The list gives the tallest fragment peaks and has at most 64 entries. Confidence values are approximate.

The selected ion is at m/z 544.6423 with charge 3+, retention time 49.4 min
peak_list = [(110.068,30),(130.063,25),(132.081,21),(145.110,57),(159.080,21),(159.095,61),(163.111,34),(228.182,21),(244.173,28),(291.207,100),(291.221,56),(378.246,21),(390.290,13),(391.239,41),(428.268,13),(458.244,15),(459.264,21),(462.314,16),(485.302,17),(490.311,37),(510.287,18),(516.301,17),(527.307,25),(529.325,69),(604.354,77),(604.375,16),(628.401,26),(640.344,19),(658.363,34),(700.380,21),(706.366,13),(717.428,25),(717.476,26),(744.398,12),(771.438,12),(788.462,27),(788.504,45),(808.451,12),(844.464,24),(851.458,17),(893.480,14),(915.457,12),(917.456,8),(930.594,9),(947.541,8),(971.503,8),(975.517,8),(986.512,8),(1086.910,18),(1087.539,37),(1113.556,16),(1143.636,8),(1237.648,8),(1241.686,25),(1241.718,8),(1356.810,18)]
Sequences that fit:
* (itraq4)-VFVGGLAWETHK(itraq4)	almost certain
Chemical formula: C72[13C]6H118N18[15N]2O18 | Share of listed intensity explained: 38% | Cleavages seen: 9 of 11 | Observed mass: 1630.905 Da | Stretches of unproven order: H11-K12
Peak identities: 110.068 = imm. H, 145.110 = cleaved tag, 244.173 = b1+, 391.239 = b2+, 428.268 = y2+, 458.244 = y6++, 462.314 = a3+, 490.311 = b3+, 529.325 = y3+, 604.354 = b5+, 640.344 = y4-H2O+, 658.363 = y4+, 717.428 = b6+, 788.462 = b7+, 915.457 = y6+, 1241.686 = y10+

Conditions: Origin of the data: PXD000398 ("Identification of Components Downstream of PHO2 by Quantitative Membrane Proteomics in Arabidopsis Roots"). The sample comes from Arabidopsis thaliana. Enzyme: trypsin. What were the spectra measured on? TripleTOF 5600.